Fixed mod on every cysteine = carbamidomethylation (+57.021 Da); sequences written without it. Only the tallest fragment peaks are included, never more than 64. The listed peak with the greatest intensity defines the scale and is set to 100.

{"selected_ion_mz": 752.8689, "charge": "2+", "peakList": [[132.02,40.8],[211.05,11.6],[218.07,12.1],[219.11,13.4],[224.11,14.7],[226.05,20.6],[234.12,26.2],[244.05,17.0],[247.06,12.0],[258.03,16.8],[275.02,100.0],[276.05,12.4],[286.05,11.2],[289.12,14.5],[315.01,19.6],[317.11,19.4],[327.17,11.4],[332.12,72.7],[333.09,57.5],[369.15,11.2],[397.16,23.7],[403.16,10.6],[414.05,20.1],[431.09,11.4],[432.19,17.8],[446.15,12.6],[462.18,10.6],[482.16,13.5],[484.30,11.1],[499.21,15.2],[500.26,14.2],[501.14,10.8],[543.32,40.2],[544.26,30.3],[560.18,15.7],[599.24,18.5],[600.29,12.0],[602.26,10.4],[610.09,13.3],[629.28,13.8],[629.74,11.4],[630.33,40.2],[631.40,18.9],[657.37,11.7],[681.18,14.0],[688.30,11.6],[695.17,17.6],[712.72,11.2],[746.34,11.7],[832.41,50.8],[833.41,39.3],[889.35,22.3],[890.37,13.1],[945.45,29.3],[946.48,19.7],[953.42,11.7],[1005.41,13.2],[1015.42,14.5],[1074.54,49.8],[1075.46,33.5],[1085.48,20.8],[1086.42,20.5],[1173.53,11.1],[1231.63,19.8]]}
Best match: NCGVEISDSPIVSK 99%
Mods: only the fixed ones
Mass error: -0.4 ppm
Explained intensity: 45%
Cleavages seen: 9 of 13
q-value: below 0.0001
Organism: Trichodesmium erythraeum
Measured neutral mass: 1503.723 Da
Interpreted peaks:
| m/z | ion |
|---|---|
| 234.12 | y2 |
| 247.06 | a2 |
| 258.03 | b2-17 |
| 275.02 | b2 |
| 315.01 | b3-17 |
| 332.12 | b3 |
| 403.16 | a4 |
| 414.05 | b4-17 |
| 431.09 | b4 |
| 446.15 | y4 |
| 543.32 | y5 |
| 560.18 | b5 |
| 630.33 | y6 |
| 631.40 | y6 M+1 |
| 832.41 | y8 |
| 945.45 | y9 |
| 946.48 | y9 M+1 |
| 1074.54 | y10 |
| 1075.46 | y10 M+1 |
| 1173.53 | y11 |

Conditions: The sample originates from Trichodesmium erythraeum IMS101. Cleavage enzyme: trypsin. The instrument used was Orbitrap Fusion. Fragment masses are of low resolution, good to about 0.5 m/z.